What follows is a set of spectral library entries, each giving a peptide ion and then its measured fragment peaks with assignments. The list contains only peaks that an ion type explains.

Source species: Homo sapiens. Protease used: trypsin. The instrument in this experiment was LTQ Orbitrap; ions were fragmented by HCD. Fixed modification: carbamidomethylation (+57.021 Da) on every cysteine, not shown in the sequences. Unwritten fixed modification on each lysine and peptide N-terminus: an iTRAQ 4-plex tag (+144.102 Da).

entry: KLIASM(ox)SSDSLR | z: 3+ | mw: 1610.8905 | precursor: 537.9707
Product m/z;abundance;assignment
375.2346;100.0;y3
145.1085;97.9;whole tag
664.3259;96.9;y6
322.2401;89.2;b3++
175.1188;84.0;y1
209.1565;82.6;b1++
516.9726;47.6;prec-CH4SO+++ M+1
357.7598;45.7;b4++
392.2698;44.2;b5-H2O++
265.6981;42.4;b2++
577.2938;41.1;y5
646.3166;38.0;y6-H2O
490.2633;37.8;y4
516.6361;35.5;prec-CH4SO+++
158.0921;30.3;y1-NH3
714.5086;30.0;b4
747.3650;27.7;y7-CH4SO
530.3891;27.6;b2
643.4757;25.4;b3
834.3973;24.5;y8-CH4SO
401.2736;23.1;b5++
417.3063;23.1;b1
905.4294;21.6;y9-CH4SO
466.2788;20.0;b6-NH3++
Match probability: 99%

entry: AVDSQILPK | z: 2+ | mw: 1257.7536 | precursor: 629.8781
Product m/z;abundance;assignment
388.2687;100.0;y2
430.2427;34.8;b3
291.2158;31.9;y1
645.3329;13.6;b5
145.1081;12.9;whole tag
758.4188;11.2;b6
370.2586;10.3;y2-H2O
501.3521;9.5;y3
627.3224;6.3;b5-H2O
499.2643;4.3;b4-H2O
216.1468;4.2;b1
517.2751;3.7;b4
315.2157;3.7;b2
871.4995;3.3;b7
829.5224;3.1;y6
620.8811;2.3;prec-H2O++
483.3429;2.3;y3-H2O
188.1515;2.1;a1
617.3409;2.0;a5
614.4367;2.0;y4
402.2470;1.9;a3
216.0972;1.7;int. SQ
287.2220;1.4;a2
Match probability: 99%